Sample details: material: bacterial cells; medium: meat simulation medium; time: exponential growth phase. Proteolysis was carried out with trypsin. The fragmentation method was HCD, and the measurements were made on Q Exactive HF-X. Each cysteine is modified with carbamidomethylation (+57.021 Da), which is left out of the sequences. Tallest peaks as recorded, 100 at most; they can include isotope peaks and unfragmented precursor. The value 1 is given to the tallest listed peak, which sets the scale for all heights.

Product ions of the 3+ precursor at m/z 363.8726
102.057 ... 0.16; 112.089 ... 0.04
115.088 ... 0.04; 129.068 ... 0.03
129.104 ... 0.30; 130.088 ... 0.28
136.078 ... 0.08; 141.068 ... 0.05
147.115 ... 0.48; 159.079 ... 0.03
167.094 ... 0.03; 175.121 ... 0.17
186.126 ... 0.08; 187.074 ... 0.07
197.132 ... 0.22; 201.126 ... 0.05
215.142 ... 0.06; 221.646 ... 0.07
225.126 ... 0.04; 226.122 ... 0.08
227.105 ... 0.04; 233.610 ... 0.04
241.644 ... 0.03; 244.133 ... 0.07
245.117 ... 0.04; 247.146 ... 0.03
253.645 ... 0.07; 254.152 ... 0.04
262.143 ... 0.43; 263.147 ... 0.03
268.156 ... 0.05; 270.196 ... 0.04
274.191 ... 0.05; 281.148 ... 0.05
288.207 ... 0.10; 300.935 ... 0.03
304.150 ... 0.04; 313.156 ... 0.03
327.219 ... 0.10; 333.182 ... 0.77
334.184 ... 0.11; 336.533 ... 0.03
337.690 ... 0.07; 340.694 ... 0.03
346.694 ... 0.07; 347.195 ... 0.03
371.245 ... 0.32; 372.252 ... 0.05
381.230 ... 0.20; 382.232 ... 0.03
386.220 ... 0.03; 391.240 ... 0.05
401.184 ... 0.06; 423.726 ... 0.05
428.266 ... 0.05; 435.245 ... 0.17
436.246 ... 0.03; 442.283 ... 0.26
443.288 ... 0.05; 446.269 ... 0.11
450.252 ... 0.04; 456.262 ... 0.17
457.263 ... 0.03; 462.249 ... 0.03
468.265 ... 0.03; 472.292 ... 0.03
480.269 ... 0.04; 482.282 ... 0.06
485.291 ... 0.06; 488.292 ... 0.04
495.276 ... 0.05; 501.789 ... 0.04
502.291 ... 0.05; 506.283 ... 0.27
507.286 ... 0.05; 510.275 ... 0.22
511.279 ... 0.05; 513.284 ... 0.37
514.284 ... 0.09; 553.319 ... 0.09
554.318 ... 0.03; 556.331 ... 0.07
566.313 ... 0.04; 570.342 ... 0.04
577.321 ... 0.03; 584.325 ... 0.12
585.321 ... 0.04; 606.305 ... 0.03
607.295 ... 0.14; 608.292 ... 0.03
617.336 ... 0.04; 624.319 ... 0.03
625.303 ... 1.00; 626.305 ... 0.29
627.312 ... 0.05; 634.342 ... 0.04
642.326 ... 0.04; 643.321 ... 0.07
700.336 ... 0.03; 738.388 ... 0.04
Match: RIGEGAAM(+15.99)LR, very strong
Modified residues: oxidation on M8; Chemical formula: C44H80N16O14S; Monoisotopic mass: 1088.5761 Da; Mass error: +18.2 ppm; From protein: Pyridoxal 5'-phosphate synthase subunit PdxS (pdxS, A0A1D2KR74); Residues whose order the peaks leave open: R1-I2
Ions assigned:
| m/z | ion |
|---|---|
| 102.057 | E immonium |
| 112.089 | R-NH3 immonium |
| 175.121 | y1 |
| 221.646 | y4-CH4SO 2+ |
| 253.645 | y4 2+ |
| 270.196 | b2 |
| 288.207 | y2 |
| 327.219 | b3 |
| 371.245 | y3-CH4SO |
| 372.252 | y3-CH4SO isotope |
| 428.266 | a4 |
| 435.245 | y3 |
| 436.246 | y3 isotope |
| 442.283 | y4-CH4SO |
| 443.288 | y4-CH4SO isotope |
| 456.262 | b4 |
| 457.263 | b4 isotope |
| 485.291 | a5 |
| 495.276 | b5-H2O |
| 506.283 | y4 |
| 507.286 | y4 isotope |
| 513.284 | b5 |
| 514.284 | b5 isotope |
| 556.331 | a6 |
| 566.313 | b6-H2O |
| 570.342 | y6-CH4SO |
| 577.321 | y5 |
| 584.325 | b6 |
| 634.342 | y6 |